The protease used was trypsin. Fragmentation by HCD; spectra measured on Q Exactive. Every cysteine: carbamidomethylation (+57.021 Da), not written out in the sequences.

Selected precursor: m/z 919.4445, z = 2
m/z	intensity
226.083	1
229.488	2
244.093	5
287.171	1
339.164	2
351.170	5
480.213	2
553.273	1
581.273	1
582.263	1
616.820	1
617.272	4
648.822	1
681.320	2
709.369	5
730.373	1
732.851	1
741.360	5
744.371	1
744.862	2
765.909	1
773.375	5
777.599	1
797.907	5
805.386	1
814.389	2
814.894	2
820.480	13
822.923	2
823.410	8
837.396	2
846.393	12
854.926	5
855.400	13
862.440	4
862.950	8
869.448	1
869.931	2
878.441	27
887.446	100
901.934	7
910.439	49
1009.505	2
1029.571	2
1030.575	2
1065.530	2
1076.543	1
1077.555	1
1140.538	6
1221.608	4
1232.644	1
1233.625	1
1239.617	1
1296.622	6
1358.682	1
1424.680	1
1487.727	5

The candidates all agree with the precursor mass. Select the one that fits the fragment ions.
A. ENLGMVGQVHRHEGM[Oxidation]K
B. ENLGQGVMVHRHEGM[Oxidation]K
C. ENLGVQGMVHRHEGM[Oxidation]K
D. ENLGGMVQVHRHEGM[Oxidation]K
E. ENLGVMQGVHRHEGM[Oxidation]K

Best fit: B
Counting the matched b and y ions gives 17 for A, 21 for B, 18 for C, 17 for D and 17 for E.

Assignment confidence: high
Labelled peaks: 351.170 y3 +GM[Oxidation]K, 480.213 y4 +E, 617.272 y5 +H, 773.375 y6 +R, 910.439 y7 +H, 1009.505 y8 +V, 1140.538 y9 +M, 1239.617 y10 +V, 1296.622 y11 +G, 648.822 y11^2, 1424.680 y12 +Q, 741.360 y13^2 +G, 797.907 y14^2 +L, 854.926 y15^2 +N, 244.093 b2 +EN, 1065.530 b10, 1221.608 b11 +R, 1358.682 b12 +H, 1487.727 b13 +E, 744.371 b13^2, 846.393 b15^2 +GM[Oxidation], 287.171 y3-CH4SO, 553.273 y5-CH4SO, 1076.543 y9-CH4SO, 1232.644 y11-CH4SO, 616.820 y11-CH4SO^2, 732.851 y13-NH3^2, 765.909 y14-CH4SO^2, 822.923 y15-CH4SO^2, 226.083 b2-H2O, 339.164 b3-H2O, 581.273 b6-H2O, 582.263 b6-NH3, 681.320 b7-NH3, 837.396 b15-H2O^2, 887.446 prec-CH4SO^2, 1077.555 y9-CH4SO 13C